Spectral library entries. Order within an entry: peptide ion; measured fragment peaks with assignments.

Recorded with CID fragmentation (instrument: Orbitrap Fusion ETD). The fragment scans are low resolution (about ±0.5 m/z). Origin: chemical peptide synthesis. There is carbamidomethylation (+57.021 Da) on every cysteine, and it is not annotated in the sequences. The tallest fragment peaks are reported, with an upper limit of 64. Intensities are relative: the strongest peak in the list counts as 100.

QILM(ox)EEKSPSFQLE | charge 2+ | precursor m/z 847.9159
1) 389.23	10 "y3+"
2) 460.20	11
3) 530.30	9
4) 573.27	9
5) 585.23	10
6) 589.21	11
7) 636.41	14
8) 654.00	9 "b11++"
9) 700.18	15
10) 701.07	12
11) 709.14	30
12) 717.85	50 "b12++"
13) 720.34	47 "y6+"
14) 721.31	10 "y6+ 13C"
15) 727.53	9 "y12++"
16) 733.60	10
17) 734.47	11
18) 742.40	13 "b6-H2O+"
19) 743.36	12
20) 751.51	10
21) 755.45	10
22) 756.56	16
23) 759.58	10
24) 760.47	22 "b6+"
25) 765.65	66
26) 766.45	14
27) 772.49	17
28) 773.56	11
29) 774.56	65 "b13++"
30) 775.54	11
31) 782.25	10
32) 783.40	39
33) 784.38	15
34) 803.51	15
35) 805.38	13
36) 806.57	10
37) 807.43	32 "y7+"
38) 811.02	11
39) 812.29	16
40) 815.31	16
41) 816.15	28
42) 819.27	14
43) 820.09	11
44) 821.48	11
45) 825.79	13
46) 826.63	11
47) 829.51	49
48) 830.36	51
49) 831.10	22
50) 835.54	10
51) 838.79	100 "precursor-H2O++"
52) 839.42	51
53) 888.42	11 "b7+"
54) 935.56	15 "y8+"
55) 958.50	28 "b8-NH3+"
56) 959.54	10 "b8-NH3+ 13C"
57) 975.45	28 "b8+"
58) 1064.52	13 "y9+"
59) 1193.60	15 "y10+"
60) 1194.59	9 "y10+ 13C"
61) 1289.57	10 "b11-NH3+"
62) 1306.65	21 "b11+"
63) 1417.69	14 "b12-NH3+"
64) 1453.71	13 "y12+"
P(correct): 0.99

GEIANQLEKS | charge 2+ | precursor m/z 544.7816
1) 234.09	11 "y2+"
2) 299.13	5
3) 300.11	12 "b3+"
4) 343.11	5 "a4+"
5) 345.22	7 "y3-H2O+"
6) 363.21	9 "y3+"
7) 370.20	5
8) 371.16	22 "b4+"
9) 398.21	5
10) 451.68	21 "y8++"
11) 452.35	7
12) 459.23	10 "y4-NH3+"
13) 467.86	5
14) 469.23	7
15) 470.12	5
16) 474.08	5
17) 476.31	5 "y4+"
18) 479.24	5
19) 480.45	5
20) 481.42	5
21) 483.46	8
22) 485.28	5 "b5+"
23) 486.97	5
24) 488.21	7
25) 491.32	6
26) 492.29	24 "b9++"
27) 499.09	6
28) 500.22	8
29) 501.23	6
30) 502.26	5
31) 508.35	6
32) 509.24	5
33) 512.44	7
34) 513.44	8
35) 514.32	5
36) 516.35	8 "y9++"
37) 517.51	6
38) 518.53	6
39) 521.90	7
40) 522.92	12
41) 524.02	5
42) 525.21	8
43) 526.35	39
44) 527.31	27
45) 528.32	6
46) 529.52	7
47) 530.30	5
48) 532.57	10
49) 533.36	8
50) 535.64	100 "precursor-H2O++"
51) 536.36	32
52) 538.56	15
53) 613.33	12 "b6+"
54) 678.85	5
55) 709.36	7 "b7-NH3+"
56) 718.38	25 "y6+"
57) 719.35	7 "y6+ 13C"
58) 726.38	8 "b7+"
59) 789.37	21 "y7+"
60) 790.37	5 "y7+ 13C"
61) 838.34	17 "b8-NH3+"
62) 855.38	34 "b8+"
63) 856.40	6 "b8+ 13C"
64) 902.46	10 "y8+"
P(correct): 0.99

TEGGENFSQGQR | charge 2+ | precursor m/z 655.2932
1) 231.08	9 "b2+"
2) 244.17	7
3) 313.22	7
4) 329.22	11
5) 330.23	10
6) 350.13	19
7) 360.17	35 "y3+"
8) 414.21	6
9) 456.14	10 "b5-H2O+"
10) 474.14	9 "b5+"
11) 488.23	21 "y4+"
12) 531.49	16
13) 540.20	42 "y10++"
14) 540.98	15
15) 558.23	8 "y5-NH3+"
16) 570.31	9 "b6-H2O+"
17) 571.22	14 "b6-NH3+"
18) 572.29	9
19) 575.32	68 "y5+"
20) 576.33	11 "y5+ 13C"
21) 578.33	7
22) 588.32	8 "b6+"
23) 589.35	6
24) 591.42	9
25) 598.42	8
26) 601.10	7
27) 602.22	13
28) 604.81	8 "y11++"
29) 616.99	7
30) 619.46	12
31) 620.36	9
32) 622.53	10
33) 623.47	16
34) 624.45	11
35) 628.34	20
36) 629.41	8
37) 632.97	16
38) 634.05	8
39) 636.56	7
40) 637.43	67
41) 638.32	20
42) 639.61	9
43) 640.45	9
44) 642.90	12
45) 643.52	8
46) 646.09	100 "precursor-H2O++"
47) 646.90	72
48) 700.35	8
49) 717.22	9 "b7-H2O+"
50) 718.23	10 "b7-NH3+"
51) 722.36	29 "y6+"
52) 723.36	9 "y6+ 13C"
53) 735.30	13 "b7+"
54) 836.43	38 "y7+"
55) 837.29	10 "y7+ 13C"
56) 932.34	7 "b9-H2O+"
57) 933.38	7
58) 940.44	8
59) 950.38	8 "b9+"
60) 965.39	10 "y8+"
61) 1022.54	9 "y9+"
62) 1079.49	60 "y10+"
63) 1080.48	16 "y10+ 13C"
64) 1135.40	8 "b11+"
P(correct): 0.99

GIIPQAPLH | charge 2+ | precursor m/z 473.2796
1) 143.10	2 "a2+"
2) 171.02	5 "b2+"
3) 211.13	1
4) 219.08	3 "y4++"
5) 229.11	1
6) 239.18	11
7) 245.12	2
8) 246.14	2
9) 247.13	3
10) 284.17	35 "b3+"
11) 285.14	4
12) 320.10	1
13) 331.76	90 "y6++"
14) 360.15	2
15) 366.22	3 "y3+"
16) 381.07	1
17) 388.32	36 "y7++"
18) 398.27	2
19) 407.28	1
20) 409.19	4
21) 416.26	1
22) 421.32	1
23) 428.38	1
24) 429.19	1
25) 430.21	1
26) 435.34	1
27) 437.20	4 "y4+"
28) 438.32	2
29) 440.56	1
30) 441.41	2
31) 444.54	1
32) 445.26	6
33) 450.95	3
34) 451.82	2
35) 453.03	2
36) 453.93	2
37) 455.11	15
38) 456.18	4
39) 457.50	2
40) 458.79	3
41) 461.20	2
42) 462.05	2
43) 464.02	19 "precursor-H2O++"
44) 464.81	5
45) 467.01	3
46) 543.78	1
47) 556.33	1
48) 574.36	1
49) 580.37	3 "b6+"
50) 587.26	1
51) 600.99	1
52) 601.92	1
53) 602.99	1
54) 617.09	2
55) 623.93	1
56) 635.46	1
57) 662.37	100 "y6+"
58) 663.32	22 "y6+ 13C"
59) 664.30	1
60) 699.38	3
61) 716.39	1
62) 726.41	1
63) 775.41	4 "y7+"
64) 776.35	2 "y7+ 13C"
P(correct): 0.99

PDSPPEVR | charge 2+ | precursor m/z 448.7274
1) 159.03	6
2) 185.09	6 "a2+"
3) 213.03	16 "b2+"
4) 274.21	14 "y2+"
5) 299.26	4
6) 300.08	13 "b3+"
7) 333.80	36 "y6-H2O++"
8) 342.58	3
9) 348.47	3
10) 351.17	3
11) 356.18	63
12) 369.21	3 "a4+"
13) 371.30	2
14) 375.37	4
15) 376.21	3
16) 377.18	2
17) 384.26	3
18) 390.42	2
19) 391.43	3
20) 397.34	3
21) 403.36	4 "y3+"
22) 404.45	3
23) 407.30	2
24) 411.09	3
25) 412.95	4
26) 416.43	4
27) 420.24	6
28) 424.60	2
29) 426.75	6
30) 427.94	3
31) 429.01	3
32) 429.91	8
33) 430.65	8
34) 431.35	8
35) 432.46	4
36) 433.55	2
37) 434.48	5
38) 436.55	9
39) 437.38	3
40) 439.65	100 "precursor-H2O++"
41) 440.35	23
42) 442.53	21
43) 500.24	11 "y4+"
44) 501.18	2 "y4+ 13C"
45) 520.34	8
46) 521.29	2
47) 536.07	2
48) 573.03	5
49) 577.32	4
50) 597.32	21 "y5+"
51) 598.34	6 "y5+ 13C"
52) 605.30	2 "b6-H2O+"
53) 623.25	8 "b6+"
54) 666.32	5 "y6-H2O+"
55) 670.35	2
56) 684.36	31 "y6+"
57) 685.35	8 "y6+ 13C"
58) 711.35	6
59) 737.31	21
60) 738.30	11
61) 739.39	2
62) 749.28	2
63) 799.46	8 "y7+"
64) 800.29	3 "y7+ 13C"
P(correct): 0.99

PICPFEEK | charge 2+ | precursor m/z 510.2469
1) 183.13	26 "a2+"
2) 211.13	18 "b2+"
3) 258.10	9 "y2-H2O+"
4) 276.13	13 "y2+"
5) 343.24	5 "a3+"
6) 371.16	28 "b3+"
7) 404.33	5
8) 405.20	6 "y3+"
9) 425.33	6
10) 437.36	5
11) 453.38	8
12) 454.21	4
13) 457.30	4
14) 461.48	28
15) 464.21	5
16) 466.22	7
17) 467.19	4
18) 472.23	4
19) 474.26	4
20) 475.03	5
21) 477.95	4
22) 478.93	5
23) 482.23	9
24) 483.17	5
25) 487.03	5
26) 487.94	7
27) 488.68	4
28) 490.48	17
29) 491.25	7
30) 492.23	43
31) 493.17	9
32) 494.59	11
33) 495.59	5
34) 496.42	10
35) 497.40	5
36) 498.38	10
37) 499.45	6
38) 500.68	23
39) 501.43	51 "precursor-H2O++"
40) 503.62	12
41) 504.37	9
42) 599.29	5
43) 604.54	4
44) 616.86	6
45) 618.02	7
46) 618.86	4
47) 642.47	4
48) 643.39	5
49) 649.32	50 "y5+"
50) 650.41	12 "y5+ 13C"
51) 651.49	4
52) 664.56	4
53) 680.48	4
54) 716.39	4
55) 744.34	24 "b6+"
56) 745.34	4 "b6+ 13C"
57) 791.35	6 "y6-H2O+"
58) 792.34	10 "y6-NH3+"
59) 809.36	100 "y6+"
60) 810.31	21 "y6+ 13C"
61) 872.40	4
62) 873.34	8 "b7+"
63) 921.48	6
64) 922.45	13 "y7+"
P(correct): 0.99